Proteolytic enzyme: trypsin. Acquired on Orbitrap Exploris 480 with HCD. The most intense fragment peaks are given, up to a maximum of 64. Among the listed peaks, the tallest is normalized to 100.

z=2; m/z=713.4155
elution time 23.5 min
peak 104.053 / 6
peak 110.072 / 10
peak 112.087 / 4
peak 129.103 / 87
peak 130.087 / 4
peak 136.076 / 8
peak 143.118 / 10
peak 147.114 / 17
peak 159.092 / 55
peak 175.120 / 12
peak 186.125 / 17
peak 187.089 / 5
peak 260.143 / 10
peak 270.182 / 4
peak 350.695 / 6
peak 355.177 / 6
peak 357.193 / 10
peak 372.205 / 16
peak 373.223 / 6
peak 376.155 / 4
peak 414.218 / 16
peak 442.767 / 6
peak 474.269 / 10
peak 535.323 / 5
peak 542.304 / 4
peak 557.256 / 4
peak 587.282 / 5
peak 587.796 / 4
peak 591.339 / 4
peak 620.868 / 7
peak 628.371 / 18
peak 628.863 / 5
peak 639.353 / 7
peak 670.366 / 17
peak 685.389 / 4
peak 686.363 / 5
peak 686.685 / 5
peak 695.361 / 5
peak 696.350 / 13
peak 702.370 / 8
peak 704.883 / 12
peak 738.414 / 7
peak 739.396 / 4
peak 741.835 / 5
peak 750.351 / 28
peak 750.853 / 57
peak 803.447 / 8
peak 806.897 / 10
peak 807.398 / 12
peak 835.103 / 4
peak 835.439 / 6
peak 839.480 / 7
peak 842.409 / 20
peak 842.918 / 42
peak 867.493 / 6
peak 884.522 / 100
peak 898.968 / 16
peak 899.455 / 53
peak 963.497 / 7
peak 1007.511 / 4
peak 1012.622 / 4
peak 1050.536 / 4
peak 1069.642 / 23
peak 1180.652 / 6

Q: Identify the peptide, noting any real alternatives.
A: GLWGKPTVINNVK (almost certain, 99%)

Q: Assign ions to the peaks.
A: 129.103 y1-H2O | 130.087 y1-NH3 | 143.118 a2 | 147.114 y1 | 159.092 imm W | 357.193 b3 | 372.205 int WGK | 414.218 b4 | 442.767 y8++ | 474.269 y4 | 535.323 y10++ | 542.304 b5 | 628.371 y11++ | 639.353 int PTVINN | 839.480 b8 | 867.493 y8-NH3 | 884.522 y8 | 1012.622 y9 | 1069.642 y10 | 1180.652 b11

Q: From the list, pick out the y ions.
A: y1, y4, y8, y9, y10 and y11.

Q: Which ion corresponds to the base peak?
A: Peak at m/z 884.522, assigned y8: the last 8 residues (PTVINNVK), charge 1+.